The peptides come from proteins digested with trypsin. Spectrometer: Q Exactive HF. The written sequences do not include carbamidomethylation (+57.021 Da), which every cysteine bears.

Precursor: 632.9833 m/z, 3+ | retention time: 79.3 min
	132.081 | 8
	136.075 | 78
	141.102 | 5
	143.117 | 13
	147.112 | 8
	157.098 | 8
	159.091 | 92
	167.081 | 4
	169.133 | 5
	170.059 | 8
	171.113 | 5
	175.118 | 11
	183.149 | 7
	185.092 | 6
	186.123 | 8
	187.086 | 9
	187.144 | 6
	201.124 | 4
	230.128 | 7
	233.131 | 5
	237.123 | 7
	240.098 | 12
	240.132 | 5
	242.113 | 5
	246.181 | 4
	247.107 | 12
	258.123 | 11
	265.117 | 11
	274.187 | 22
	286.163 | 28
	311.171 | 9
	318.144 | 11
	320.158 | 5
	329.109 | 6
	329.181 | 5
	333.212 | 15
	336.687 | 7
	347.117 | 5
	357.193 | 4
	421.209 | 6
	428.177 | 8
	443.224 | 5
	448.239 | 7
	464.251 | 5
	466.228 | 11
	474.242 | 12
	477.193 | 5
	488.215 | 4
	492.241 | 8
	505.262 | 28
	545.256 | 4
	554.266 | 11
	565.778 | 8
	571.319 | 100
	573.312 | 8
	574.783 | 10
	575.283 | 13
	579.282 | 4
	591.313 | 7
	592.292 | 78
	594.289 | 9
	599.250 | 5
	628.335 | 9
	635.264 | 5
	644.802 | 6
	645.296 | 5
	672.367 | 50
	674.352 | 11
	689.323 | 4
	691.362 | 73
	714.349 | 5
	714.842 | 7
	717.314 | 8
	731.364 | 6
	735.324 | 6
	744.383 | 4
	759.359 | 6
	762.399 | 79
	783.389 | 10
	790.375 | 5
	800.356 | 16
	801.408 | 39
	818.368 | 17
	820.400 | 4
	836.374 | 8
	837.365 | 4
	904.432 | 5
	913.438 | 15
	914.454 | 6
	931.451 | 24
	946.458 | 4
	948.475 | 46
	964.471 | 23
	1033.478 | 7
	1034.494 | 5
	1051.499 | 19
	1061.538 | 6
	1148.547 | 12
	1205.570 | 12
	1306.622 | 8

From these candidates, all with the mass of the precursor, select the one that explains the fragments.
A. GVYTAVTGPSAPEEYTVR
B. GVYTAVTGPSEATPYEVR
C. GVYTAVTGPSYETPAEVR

C

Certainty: confident
Ion assignments: 136.075 (immonium Y), 157.098 (b(2)), 175.118 (y(1)), 242.113 (int. GPS), 274.187 (y(2)), 286.163 (y(5)++), 320.158 (b(3)), 329.181 (int. AVTG), 336.687 (y(6)++), 421.209 (b(4)), 464.251 (a(5)), 477.193 (int. PSYE), 492.241 (b(5)), 565.778 (y(10)-H2O++), 571.319 (y(5)), 574.783 (y(10)++), 575.283 (y(10)++ 13C), 591.313 (b(6)), 594.289 (y(11)-H2O++), 645.296 (y(12)-NH3++), 672.367 (y(6)), 674.352 (b(7)-H2O), 731.364 (b(8)-H2O), 783.389 (y(7)-H2O), 801.408 (y(7)), 946.458 (y(8)-H2O), 964.471 (y(8)), 1051.499 (y(9)), 1148.547 (y(10)), 1205.570 (y(11)), 1306.622 (y(12))